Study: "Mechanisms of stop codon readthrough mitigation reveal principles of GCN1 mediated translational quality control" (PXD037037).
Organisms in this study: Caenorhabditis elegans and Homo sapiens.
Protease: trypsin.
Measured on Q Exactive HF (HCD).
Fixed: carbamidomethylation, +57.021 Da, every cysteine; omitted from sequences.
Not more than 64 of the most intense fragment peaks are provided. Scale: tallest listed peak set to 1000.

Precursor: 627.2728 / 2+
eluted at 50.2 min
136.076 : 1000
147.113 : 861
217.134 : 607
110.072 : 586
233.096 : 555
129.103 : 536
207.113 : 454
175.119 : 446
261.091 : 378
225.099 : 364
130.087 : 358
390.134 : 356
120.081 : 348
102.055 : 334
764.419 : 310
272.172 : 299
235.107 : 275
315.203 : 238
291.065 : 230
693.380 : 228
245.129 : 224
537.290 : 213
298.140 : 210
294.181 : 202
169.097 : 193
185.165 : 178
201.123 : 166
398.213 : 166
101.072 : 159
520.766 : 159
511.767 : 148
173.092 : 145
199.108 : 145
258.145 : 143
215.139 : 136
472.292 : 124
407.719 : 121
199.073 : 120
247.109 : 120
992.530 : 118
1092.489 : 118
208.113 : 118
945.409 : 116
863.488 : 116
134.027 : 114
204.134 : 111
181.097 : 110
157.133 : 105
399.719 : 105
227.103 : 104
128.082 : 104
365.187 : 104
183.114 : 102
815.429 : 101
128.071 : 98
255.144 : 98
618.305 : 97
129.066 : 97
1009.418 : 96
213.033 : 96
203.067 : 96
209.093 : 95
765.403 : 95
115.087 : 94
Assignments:
- Imm-E, 102.055
- Imm-F, 120.081
- y1-H2O, 129.103
- y1-NH3, 130.087
- y1, 147.113
- a2, 217.134
- b2, 245.129
- y2-H2O, 258.145
- y5, 618.305
- y8, 1009.418
- y9-CH4SO, 1092.489
Peptide candidates:
#1 PFEDM[Oxidation]NDLEK | weak, 40%